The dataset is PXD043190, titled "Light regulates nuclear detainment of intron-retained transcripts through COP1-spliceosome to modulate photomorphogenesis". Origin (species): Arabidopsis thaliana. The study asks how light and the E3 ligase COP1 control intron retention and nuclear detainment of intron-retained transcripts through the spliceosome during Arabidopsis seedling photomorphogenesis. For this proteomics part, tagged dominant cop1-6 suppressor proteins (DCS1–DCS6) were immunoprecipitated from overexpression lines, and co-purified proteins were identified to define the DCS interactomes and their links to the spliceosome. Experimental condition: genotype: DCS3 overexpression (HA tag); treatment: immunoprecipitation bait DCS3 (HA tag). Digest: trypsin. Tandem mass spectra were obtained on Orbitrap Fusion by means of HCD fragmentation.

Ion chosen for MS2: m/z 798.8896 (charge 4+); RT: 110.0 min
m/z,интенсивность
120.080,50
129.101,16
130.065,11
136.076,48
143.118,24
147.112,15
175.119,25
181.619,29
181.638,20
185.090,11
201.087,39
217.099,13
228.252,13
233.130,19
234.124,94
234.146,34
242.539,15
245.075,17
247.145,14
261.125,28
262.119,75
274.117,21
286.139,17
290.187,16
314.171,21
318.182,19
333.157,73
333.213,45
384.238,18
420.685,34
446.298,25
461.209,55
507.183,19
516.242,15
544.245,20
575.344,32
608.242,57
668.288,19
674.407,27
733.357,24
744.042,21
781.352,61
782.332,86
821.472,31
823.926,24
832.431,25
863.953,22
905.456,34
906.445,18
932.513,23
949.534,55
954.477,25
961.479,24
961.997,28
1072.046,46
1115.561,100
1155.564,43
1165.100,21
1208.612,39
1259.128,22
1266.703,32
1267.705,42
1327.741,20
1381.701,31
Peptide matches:
1. NFAVDETSVSGYIYHQLLGHEVEAQMVR 99%
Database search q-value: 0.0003 | Taxon: Arabidopsis thaliana
Fragment ions: 175.12 (y1), 733.36 (y6), 832.43 (y7), 961.48 (y8), 1155.56 (y10), 823.93 (y14(2+)), 905.46 (y15(2+)), 962.00 (y16(2+)), 1072.05 (y18(2+)), 1115.56 (y19(2+)), 744.04 (y19(3+)), 1165.10 (y20(2+)), 1208.61 (y21(2+)), 1259.13 (y22(2+)), 262.12 (b2), 333.16 (b3), 234.12 (a2), 201.09 (int(EA)), 286.14 (int(AVD)), 318.18 (int(FAV)), 120.08 (imm. F), 136.08 (imm. Y)